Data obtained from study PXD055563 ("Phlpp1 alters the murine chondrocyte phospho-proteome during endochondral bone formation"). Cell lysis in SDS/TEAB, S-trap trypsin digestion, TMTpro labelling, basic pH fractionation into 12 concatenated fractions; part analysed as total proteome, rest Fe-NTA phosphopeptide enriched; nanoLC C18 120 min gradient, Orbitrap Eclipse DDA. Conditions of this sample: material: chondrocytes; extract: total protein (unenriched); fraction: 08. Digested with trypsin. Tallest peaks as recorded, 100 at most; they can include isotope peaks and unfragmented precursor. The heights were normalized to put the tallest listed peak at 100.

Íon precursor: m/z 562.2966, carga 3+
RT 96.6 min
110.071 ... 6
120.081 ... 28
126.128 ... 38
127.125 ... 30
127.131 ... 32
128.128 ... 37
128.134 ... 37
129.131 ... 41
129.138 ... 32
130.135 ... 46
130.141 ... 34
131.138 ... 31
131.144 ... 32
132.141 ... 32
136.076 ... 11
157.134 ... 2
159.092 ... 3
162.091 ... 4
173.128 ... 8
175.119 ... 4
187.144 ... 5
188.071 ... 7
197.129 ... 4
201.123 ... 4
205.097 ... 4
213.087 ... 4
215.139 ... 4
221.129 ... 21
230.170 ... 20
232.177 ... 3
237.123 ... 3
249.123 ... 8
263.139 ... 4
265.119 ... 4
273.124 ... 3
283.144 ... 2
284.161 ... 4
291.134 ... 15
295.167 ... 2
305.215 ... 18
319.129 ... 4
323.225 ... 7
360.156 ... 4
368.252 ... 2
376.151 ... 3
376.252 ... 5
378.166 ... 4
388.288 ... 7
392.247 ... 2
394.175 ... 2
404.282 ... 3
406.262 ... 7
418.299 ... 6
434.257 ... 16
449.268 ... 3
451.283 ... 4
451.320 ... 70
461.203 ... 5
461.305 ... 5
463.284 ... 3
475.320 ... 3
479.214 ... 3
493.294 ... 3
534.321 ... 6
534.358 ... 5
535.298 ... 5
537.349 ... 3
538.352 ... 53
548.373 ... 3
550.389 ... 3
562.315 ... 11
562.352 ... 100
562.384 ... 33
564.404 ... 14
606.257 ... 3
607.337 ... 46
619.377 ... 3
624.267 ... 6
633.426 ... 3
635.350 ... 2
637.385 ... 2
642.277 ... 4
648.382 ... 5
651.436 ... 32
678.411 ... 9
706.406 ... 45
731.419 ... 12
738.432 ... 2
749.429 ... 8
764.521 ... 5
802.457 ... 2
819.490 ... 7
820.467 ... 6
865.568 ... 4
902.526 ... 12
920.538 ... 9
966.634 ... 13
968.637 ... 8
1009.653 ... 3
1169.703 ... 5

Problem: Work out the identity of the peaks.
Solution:
451.320: y1 +K(+304.21)
538.352: y2 +S
651.436: y3 +L
249.123: b2 +TF
378.166: b3 +E
479.214: b4 +T
642.277: b5 +Y
633.426: y3-H2O
360.156: b3-H2O
461.203: b4-H2O
624.267: b5-H2O
221.129: a2
120.081: imm(F)
136.076: imm(Y)
305.215: intact tag
126.128: reporter ion
127.125: reporter ion
127.131: reporter ion
128.128: reporter ion
128.134: reporter ion
129.131: reporter ion
129.138: reporter ion
130.135: reporter ion
130.141: reporter ion
131.138: reporter ion
131.144: reporter ion
132.141: reporter ion

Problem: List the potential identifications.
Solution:
1. TFETYFSSALSK(+304.21) | secure, 99%

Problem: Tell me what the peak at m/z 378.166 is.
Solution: m/z 378.166 is labelled b3, which refers to the first 3 residues (TFE), charge 1+.

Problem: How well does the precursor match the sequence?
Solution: Expected m/z 562.2966; deviation 0.0 ppm.

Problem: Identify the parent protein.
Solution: Type 2 lactosamine alpha-2,3-sialyltransferase (St3gal6, Q8VIB3), residues 89 to 100.